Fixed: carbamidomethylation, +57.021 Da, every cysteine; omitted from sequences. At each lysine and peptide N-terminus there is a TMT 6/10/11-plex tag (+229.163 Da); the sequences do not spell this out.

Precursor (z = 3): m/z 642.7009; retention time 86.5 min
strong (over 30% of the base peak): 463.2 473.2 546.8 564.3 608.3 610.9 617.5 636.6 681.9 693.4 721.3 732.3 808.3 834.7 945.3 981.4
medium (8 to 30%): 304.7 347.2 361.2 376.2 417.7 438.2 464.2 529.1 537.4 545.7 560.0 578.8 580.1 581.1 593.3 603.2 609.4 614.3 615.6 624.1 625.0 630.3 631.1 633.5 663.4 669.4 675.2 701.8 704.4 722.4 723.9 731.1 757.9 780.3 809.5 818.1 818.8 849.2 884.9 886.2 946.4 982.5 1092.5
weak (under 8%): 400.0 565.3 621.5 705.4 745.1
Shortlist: {"HAVAIIFHDETSK": 0.99}
PTMs: only the fixed ones | Formula: C82[13C]8H142N20[15N]2O24 | Calculated monoisotopic mass: 1925.0776 Da | Bonds covered: 11 of 12 | Measured neutral mass: 1925.081 Da | Residues the ladder does not order: V3-A4
Peak labels:
y1+	376.2
y2+	463.2
y3+	564.3
y4+	693.4
y4++	347.2
y5+	808.3
y6+	945.3
y6++	473.2
y7+	1092.5
y7++	546.8
y8++	603.2
y11++	745.1
y12++	780.3
b2+	438.2
b4+	608.3
b4++	304.7
b5+	721.3
b5++	361.2
b6++	417.7
b7+	981.4
b8++	560.0
b9++	617.5
b10++	681.9
b11++	732.3
parent-H2O+++	636.6
y2+ isotope	464.2
y3+ isotope	565.3
b4+ isotope	609.4
b5+ isotope	722.4
y5+ isotope	809.5
y6+ isotope	946.4
b7+ isotope	982.5

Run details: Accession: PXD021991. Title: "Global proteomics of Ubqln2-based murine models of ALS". Species in the dataset: Homo sapiens and Mus musculus. Experimental condition: material: hippocampus; tmt channels: Ubqln2 knockout and wild type littermates mixed; method: TMT10-plex SPS-MS3, Orbitrap Fusion; fraction: 12. Proteins were subjected to digestion with trypsin. The technique used to fragment the peptides was CID. Fragments were measured at unit resolution, so match them within 0.5 m/z.